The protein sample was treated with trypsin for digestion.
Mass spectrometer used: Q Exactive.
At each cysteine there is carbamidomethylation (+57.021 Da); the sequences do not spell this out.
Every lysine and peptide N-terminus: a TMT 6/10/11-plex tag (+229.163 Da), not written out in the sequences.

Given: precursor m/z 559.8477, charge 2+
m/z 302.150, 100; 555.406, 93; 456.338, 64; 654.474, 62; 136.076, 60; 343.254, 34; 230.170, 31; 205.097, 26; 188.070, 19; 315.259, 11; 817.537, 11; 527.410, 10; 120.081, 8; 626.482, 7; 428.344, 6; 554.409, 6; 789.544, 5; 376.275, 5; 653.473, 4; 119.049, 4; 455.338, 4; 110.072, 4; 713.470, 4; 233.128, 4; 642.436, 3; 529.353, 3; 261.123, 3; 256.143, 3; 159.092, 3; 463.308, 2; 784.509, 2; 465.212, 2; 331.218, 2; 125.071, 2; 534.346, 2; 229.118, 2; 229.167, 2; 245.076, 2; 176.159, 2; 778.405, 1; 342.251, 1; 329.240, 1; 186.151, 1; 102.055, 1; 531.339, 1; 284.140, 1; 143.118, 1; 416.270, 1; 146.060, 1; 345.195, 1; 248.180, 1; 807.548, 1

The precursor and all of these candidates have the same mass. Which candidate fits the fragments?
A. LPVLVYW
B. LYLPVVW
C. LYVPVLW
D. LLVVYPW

LLVVYPW, candidate D. b and y ions matched: 2 for A, 2 for B, 2 for C and 8 for D.

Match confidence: confident
Ion assignments:
| m/z | ion |
|---|---|
| 205.097 | y1 |
| 302.150 | y2 |
| 465.212 | y3 |
| 343.254 | b1 |
| 456.338 | b2 |
| 555.406 | b3 |
| 654.474 | b4 |
| 817.537 | b5 |
| 284.140 | y2-H2O |
| 315.259 | a1 |
| 428.344 | a2 |
| 527.410 | a3 |
| 626.482 | a4 |
| 789.544 | a5 |
| 233.128 | internal YP-CO |
| 261.123 | internal YP |
| 136.076 | immonium Y |
| 159.092 | immonium W |
| 230.170 | cleaved tag |